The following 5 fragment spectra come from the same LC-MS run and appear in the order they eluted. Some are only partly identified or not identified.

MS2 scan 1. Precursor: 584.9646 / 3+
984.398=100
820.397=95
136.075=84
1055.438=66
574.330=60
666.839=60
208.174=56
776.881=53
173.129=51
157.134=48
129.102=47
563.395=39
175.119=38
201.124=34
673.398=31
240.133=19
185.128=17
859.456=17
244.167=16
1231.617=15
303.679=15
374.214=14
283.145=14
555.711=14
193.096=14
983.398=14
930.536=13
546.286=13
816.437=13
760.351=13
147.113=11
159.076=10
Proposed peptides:
1) LSGYTED(+57.02)EKVSIAQR - doubtful, 35%
2) LSGYTE(+57.02)DEKVSIAQR - doubtful, 35%
Fragment ions (best match): 136.075 = Y immonium, 157.134 = IA-CO internal, 173.129 = a2, 175.119 = y1, 185.128 = IA internal, 201.124 = b2, 240.133 = b3-H2O, 374.214 = y3, 574.330 = y5, 666.839 = y11^2+, 673.398 = y6, 776.881 = y13^2+, 820.397 = y14^2+, 930.536 = y8, 1231.617 = y10

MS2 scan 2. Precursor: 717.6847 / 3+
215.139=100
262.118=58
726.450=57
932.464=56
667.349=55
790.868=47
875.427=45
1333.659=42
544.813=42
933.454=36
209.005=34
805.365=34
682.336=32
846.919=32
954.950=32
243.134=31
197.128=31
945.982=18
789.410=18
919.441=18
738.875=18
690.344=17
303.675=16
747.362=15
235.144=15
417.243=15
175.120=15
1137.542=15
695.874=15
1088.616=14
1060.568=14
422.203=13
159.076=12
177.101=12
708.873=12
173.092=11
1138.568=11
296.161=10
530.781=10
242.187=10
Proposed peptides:
1) ELASGLSC(+57.02)PVGFKN(+0.98)GTDGNVK - confident, 98%
Fragment ions: 159.076 = AS internal, 197.128 = PV internal, 215.139 = a2, 243.134 = b2, 296.161 = b3-H2O, 417.243 = y4, 667.349 = y13^2+, 690.344 = y7, 747.362 = y14^2+, 790.868 = y15^2+, 805.365 = y8, 919.441 = y18^2+, 933.454 = y9, 954.950 = y19^2+, 1137.542 = y11, 1333.659 = y13

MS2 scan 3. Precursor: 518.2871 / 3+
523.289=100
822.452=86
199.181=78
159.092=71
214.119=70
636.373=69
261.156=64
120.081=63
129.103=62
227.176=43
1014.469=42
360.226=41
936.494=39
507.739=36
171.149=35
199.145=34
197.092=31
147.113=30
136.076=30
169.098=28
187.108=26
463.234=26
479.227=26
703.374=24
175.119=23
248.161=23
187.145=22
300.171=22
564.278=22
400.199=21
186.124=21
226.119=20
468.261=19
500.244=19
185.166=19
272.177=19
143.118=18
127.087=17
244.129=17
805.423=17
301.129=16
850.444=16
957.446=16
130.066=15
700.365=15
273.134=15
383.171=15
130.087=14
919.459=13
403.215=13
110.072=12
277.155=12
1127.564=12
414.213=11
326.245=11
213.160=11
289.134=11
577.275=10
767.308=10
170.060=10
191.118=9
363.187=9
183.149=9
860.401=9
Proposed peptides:
1) LIVVIGPC(+57.02)SIHDTK picked at isotope +1 - fairly confident, 90%
Fragment ions: 110.072 = H immonium, 129.103 = y1-H2O, 130.087 = y1-NH3, 147.113 = y1, 199.181 = a2, 227.176 = b2, 248.161 = y2, 326.245 = b3, 363.187 = y3, 479.227 = y8^2+, 500.244 = y4, 507.739 = y9^2+, 564.278 = y10^2+, 700.365 = y6, 703.374 = b13^2+, 860.401 = y7, 957.446 = y8, 1014.469 = y9, 1127.564 = y10

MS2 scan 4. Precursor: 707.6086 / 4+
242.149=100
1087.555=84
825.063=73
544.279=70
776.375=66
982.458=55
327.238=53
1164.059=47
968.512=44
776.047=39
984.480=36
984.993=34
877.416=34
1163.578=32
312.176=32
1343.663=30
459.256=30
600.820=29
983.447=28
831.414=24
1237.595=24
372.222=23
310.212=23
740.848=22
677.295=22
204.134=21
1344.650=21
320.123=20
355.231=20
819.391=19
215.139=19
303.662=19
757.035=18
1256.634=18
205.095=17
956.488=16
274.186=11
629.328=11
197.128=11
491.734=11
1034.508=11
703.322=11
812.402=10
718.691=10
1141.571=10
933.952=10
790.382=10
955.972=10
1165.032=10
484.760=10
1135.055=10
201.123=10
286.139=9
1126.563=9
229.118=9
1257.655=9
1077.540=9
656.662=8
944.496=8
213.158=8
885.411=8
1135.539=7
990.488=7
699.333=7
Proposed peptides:
1) ALGIFGDSVTTDH(+57.02)ISPAGSIKEDSPAGK - tentative, 45%
2) ALGIFGDSVTTD(+57.02)HISPAGSIKEDSPAGK - doubtful, 25%
Fragment ions (best match): 204.134 = y2, 242.149 = b3, 320.123 = FGD internal, 327.238 = a4, 355.231 = b4, 372.222 = y4, 459.256 = y5, 656.662 = y19^3+, 703.322 = y7, 718.691 = y21^3+, 757.035 = y22^3+, 776.047 = y23^3+, 776.375 = y23^3+ isotope, 790.382 = b23^3+, 819.391 = b24^3+, 825.063 = y24^3+, 831.414 = y8, 933.952 = y18^2+, 944.496 = y9, 984.480 = y19^2+, 1077.540 = y21^2+, 1135.055 = y22^2+, 1141.571 = y12-H2O, 1163.578 = y23^2+, 1256.634 = y13, 1343.663 = y14

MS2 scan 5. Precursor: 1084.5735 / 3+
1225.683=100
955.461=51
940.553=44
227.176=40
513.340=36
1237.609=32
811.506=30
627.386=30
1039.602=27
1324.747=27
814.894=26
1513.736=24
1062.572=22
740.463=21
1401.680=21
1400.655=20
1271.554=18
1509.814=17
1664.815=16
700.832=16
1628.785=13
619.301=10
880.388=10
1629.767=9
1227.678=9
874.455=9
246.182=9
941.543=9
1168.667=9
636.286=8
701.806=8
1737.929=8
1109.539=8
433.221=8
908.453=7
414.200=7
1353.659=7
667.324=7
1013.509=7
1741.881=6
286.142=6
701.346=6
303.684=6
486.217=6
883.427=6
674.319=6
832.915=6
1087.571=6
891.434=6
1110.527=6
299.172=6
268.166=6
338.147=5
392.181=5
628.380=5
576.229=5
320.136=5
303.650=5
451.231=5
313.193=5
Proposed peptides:
1) LLMPDRDNPGQYIDIGQVGEVEAINPAVVK picked at isotope +1 - confident, 99%
Fragment ions: 227.176 = b2, 246.182 = y2, 268.166 = PAV internal, 286.142 = DIG internal, 299.172 = IGQ internal, 392.181 = YID internal, 414.200 = DIGQ internal, 513.340 = y5, 619.301 = b11^2+, 627.386 = y6, 674.319 = PGQYID internal, 700.832 = b12^2+, 740.463 = y7, 811.506 = y8, 814.894 = b14^2+, 891.434 = b16-NH3^2+, 940.553 = y9, 955.461 = b8, 1013.509 = b18^2+, 1039.602 = y10, 1062.572 = y20-H2O^2+, 1109.539 = b10, 1168.667 = y11, 1225.683 = y12, 1237.609 = b11, 1324.747 = y13, 1400.655 = b12, 1509.814 = y15, 1513.736 = b13, 1628.785 = b14, 1737.929 = y17, 1741.881 = b15

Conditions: Organism: Burkholderia sp. H5.7(2011). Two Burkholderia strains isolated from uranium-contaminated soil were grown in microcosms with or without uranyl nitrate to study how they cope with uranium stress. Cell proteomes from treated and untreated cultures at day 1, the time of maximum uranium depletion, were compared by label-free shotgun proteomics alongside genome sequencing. Sample conditions: strain: SRS-46; genome: SAMN08567954; material: cells; treatment: uranyl nitrate; dose: 1000 µM uranium; time: 1 day; medium: 4 M medium with 0.04% yeast extract. Digestion enzyme: trypsin. The instrument used was Q Exactive.